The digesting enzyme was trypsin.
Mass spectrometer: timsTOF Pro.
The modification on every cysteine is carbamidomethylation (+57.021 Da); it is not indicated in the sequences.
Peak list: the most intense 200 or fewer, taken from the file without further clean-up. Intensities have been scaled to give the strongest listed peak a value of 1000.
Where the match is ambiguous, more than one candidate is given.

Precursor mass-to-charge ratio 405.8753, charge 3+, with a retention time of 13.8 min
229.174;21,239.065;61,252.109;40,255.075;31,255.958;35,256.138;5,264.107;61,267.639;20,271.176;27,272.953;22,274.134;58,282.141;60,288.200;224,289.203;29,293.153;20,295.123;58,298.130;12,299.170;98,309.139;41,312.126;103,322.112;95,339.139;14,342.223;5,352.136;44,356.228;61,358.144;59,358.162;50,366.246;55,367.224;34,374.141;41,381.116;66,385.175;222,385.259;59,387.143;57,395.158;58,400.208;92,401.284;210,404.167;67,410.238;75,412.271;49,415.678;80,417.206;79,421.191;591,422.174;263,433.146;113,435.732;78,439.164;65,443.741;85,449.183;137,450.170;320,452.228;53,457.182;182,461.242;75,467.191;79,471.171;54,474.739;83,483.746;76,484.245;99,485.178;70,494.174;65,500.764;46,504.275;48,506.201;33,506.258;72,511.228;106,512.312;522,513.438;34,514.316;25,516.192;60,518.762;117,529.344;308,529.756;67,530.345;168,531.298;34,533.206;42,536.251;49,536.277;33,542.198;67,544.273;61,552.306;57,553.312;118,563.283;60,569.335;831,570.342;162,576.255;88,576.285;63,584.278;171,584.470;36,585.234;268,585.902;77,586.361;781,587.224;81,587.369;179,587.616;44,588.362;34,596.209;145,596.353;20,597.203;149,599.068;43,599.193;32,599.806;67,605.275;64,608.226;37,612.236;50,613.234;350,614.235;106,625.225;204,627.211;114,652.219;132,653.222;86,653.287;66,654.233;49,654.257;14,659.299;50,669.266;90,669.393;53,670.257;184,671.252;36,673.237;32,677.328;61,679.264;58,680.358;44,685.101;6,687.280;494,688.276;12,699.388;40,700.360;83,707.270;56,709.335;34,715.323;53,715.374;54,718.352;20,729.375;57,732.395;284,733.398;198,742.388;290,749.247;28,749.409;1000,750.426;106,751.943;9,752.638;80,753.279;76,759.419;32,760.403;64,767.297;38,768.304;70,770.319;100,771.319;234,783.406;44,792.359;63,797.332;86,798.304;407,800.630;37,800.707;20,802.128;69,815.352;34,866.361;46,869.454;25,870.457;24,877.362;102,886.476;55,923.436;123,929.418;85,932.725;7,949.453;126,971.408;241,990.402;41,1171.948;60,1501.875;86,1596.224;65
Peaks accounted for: 288.200 is y2 +IR, 401.284 is y3 +I, 529.344 is y4 +Q, 586.361 is y5 +G, 749.409 is y6 +Y, 886.476 is y7 +H, 443.741 is y7++, 500.764 is y8++ +N, 544.273 is y9++ +S, 467.191 is b4, 687.280 is b6 +YG, 271.176 is y2-NH3, 512.312 is y4-NH3, 569.335 is y5-NH3, 732.395 is y6-NH3, 869.454 is y7-NH3, 312.126 is b3-H2O, 449.183 is b4-H2O, 450.170 is b4-NH3, 612.236 is b5-H2O, 613.234 is b5-NH3, 669.266 is b6-H2O, 670.257 is b6-NH3, 797.332 is b7-H2O, 798.304 is b7-NH3, 400.208 is prec-NH3+++, 299.170 is internal GQI, 339.139 is internal SNH, 289.203 is y2 13C, 530.345 is y4 13C, 570.342 is y5-NH3 13C, 587.369 is y5 13C, 614.235 is b5-NH3 13C, 733.398 is y6-NH3 13C, 870.457 is y7-NH3 13C
Possible identities:
#1 QSNHYGQIIR - 99%
Modifications: none; Formula: C52H82N18O16; Calculated monoisotopic mass: 1214.6156 Da; Precursor error: -9.5 ppm; Backbone bonds with an ion: 8 of 9; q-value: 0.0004; Order not fixed by the main ion series: I9-R10